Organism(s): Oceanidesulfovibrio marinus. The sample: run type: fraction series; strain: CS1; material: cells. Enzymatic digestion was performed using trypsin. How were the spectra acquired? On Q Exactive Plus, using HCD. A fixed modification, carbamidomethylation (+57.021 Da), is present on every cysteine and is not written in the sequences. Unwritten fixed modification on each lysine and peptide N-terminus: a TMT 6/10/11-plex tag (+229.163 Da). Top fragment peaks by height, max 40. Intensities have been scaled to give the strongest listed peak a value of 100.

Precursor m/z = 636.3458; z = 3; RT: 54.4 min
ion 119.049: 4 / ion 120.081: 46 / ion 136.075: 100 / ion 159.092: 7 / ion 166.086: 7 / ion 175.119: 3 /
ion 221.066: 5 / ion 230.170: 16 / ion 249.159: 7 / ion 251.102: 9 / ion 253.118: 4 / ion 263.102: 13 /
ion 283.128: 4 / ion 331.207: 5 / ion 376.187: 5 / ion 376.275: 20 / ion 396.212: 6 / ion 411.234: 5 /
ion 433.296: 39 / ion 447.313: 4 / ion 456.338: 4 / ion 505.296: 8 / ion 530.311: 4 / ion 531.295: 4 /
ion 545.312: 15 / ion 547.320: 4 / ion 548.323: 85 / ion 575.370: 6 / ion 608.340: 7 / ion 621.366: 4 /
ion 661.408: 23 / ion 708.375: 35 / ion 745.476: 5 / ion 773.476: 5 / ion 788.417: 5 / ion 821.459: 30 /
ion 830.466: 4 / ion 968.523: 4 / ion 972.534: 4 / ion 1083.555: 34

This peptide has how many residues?
12 residues long.

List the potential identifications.
1) SVEYLFDYLN(deam)GK [99%]

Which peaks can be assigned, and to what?
immonium Y at 136.075, y3 at 548.323, immonium F at 120.081, y2 at 433.296, b4 at 708.375, b7 at 1083.555, b5 at 821.459, y4 at 661.408, y1 at 376.275, intact tag at 230.170, b3 at 545.312, internal FD at 263.102, internal LFD at 376.187, y4 2+ at 331.207, b6 at 968.523, y3-H2O at 530.311, y3-NH3 at 531.295

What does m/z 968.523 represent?
Peak at m/z 968.523, assigned b6: the first 6 residues (SVEYLF), charge 1+.